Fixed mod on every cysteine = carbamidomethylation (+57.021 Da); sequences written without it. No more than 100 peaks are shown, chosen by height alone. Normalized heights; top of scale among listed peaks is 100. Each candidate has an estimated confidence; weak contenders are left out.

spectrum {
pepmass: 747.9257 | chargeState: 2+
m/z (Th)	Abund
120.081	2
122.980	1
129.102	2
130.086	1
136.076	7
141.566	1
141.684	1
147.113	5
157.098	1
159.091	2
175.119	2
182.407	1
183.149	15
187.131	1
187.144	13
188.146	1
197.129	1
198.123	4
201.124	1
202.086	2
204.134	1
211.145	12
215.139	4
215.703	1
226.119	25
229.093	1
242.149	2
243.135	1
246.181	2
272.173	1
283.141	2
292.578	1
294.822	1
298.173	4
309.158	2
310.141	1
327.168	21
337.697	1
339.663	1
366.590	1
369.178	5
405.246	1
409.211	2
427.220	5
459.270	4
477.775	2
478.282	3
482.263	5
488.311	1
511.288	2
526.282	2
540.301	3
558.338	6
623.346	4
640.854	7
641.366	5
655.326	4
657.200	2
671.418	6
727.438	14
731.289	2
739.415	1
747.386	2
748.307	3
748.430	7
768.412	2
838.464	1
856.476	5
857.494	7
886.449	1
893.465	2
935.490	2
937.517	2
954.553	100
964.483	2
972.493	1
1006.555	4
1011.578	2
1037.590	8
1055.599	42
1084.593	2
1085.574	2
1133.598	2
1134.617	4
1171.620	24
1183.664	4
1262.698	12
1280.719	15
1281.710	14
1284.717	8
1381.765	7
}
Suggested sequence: TLPQTPWLVNGLR (firm)
PTMs: none
Elemental formula: C69H111N19O18
Calculated monoisotopic mass: 1493.8354 Da
Explained intensity: 61%
Backbone bonds with an ion: 9 of 12
Protein match: tRNA pseudouridine(55) synthase (LOC113496026, A0A7E5VRW1)
Species: Trichoplusia ni
Measured neutral mass: 1493.837 Da
Residues the ladder does not order: T1-L2, N10-L12
Ions assigned: 159.091 (W immonium), 175.119 (y1), 183.149 (int. LP-CO), 187.144 (a2), 188.146 (a2+i), 197.129 (b2-H2O), 198.123 (int. PQ-CO), 211.145 (int. LP), 215.139 (b2), 226.119 (int. PQ), 309.158 (int. PQT-H2O), 327.168 (int. PQT), 459.270 (y4), 477.775 (y8(2+)), 558.338 (y5), 640.854 (y11(2+)), 671.418 (y6), 739.415 (precursor-NH3(2+)), 857.494 (y7), 937.517 (b8), 954.553 (y8), 1037.590 (y9-H2O), 1055.599 (y9), 1133.598 (b10-NH3), 1183.664 (y10), 1262.698 (y11-H2O), 1280.719 (y11)

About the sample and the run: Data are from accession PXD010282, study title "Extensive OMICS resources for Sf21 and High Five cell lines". Organisms in this study: Spodoptera frugiperda and Trichoplusia ni. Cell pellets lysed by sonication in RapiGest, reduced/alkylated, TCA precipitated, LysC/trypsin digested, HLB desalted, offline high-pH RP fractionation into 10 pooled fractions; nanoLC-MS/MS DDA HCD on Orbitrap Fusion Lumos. Experimental condition: strain: High Five; material: cells; extract: tryptic peptides, high pH reversed-phase prefractionated; method: MaxQuant Andromeda peak list, HCD FTMS. Digestion protease: trypsin. Multiply charged fragments may be listed at their singly charged m/z, since the data were charge-deconvoluted.